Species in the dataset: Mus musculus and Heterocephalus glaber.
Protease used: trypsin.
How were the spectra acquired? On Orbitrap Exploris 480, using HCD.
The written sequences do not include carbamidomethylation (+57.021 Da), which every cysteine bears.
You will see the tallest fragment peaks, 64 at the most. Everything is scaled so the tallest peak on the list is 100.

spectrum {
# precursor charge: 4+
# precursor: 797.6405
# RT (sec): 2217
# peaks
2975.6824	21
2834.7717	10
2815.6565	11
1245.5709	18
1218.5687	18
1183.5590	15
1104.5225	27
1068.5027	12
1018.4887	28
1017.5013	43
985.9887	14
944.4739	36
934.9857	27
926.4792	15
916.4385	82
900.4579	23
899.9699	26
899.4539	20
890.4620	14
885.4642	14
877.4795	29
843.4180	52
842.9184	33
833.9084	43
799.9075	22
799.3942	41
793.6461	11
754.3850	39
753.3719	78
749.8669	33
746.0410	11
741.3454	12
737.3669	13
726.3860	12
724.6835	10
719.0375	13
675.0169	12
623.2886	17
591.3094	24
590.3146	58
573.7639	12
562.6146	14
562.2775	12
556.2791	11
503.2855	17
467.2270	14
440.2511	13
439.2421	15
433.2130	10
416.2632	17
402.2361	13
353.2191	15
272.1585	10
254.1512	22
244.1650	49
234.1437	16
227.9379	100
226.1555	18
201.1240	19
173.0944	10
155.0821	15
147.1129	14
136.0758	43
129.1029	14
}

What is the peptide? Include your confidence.
VTEDKKQDPGM(ox)PGVVSLATNSTYYSTSAPK (near certain)

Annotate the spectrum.
129.1029 = y1-H2O; 136.0758 = immonium Y; 147.1129 = y1; 155.0821 = PG internal; 201.1240 = b2; 226.1555 = y2-H2O; 244.1650 = y2; 254.1512 = PGV internal; 272.1585 = SLA internal; 353.2191 = PGVV internal; 402.2361 = y4; 440.2511 = PGVVS internal; 467.2270 = b13^3; 503.2855 = y5; 562.2775 = b16^3; 562.6146 = b16^3 13C; 590.3146 = y6; 623.2886 = b11^2; 741.3454 = b14-NH3^2; 749.8669 = b14^2; 753.3719 = y7; 799.3942 = b15^2; 833.9084 = b16-H2O^2; 842.9184 = b16^2; 843.4180 = b16^2 13C; 890.4620 = b17-H2O^2; 899.4539 = b17^2; 916.4385 = y8; 926.4792 = b18-NH3^2; 934.9857 = b18^2; 944.4739 = b8; 1017.5013 = y9; 1104.5225 = y10; 1218.5687 = y11; 1245.5709 = b11

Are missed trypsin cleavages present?
Number missed: 2, directly after K5 and K6.

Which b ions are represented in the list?
b2, b8, b11, b13, b14, b15, b16, b17 and b18.

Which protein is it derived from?
Protein Shroom2 (Shroom2, A2ALU4, Mus musculus), residues 1244 to 1273.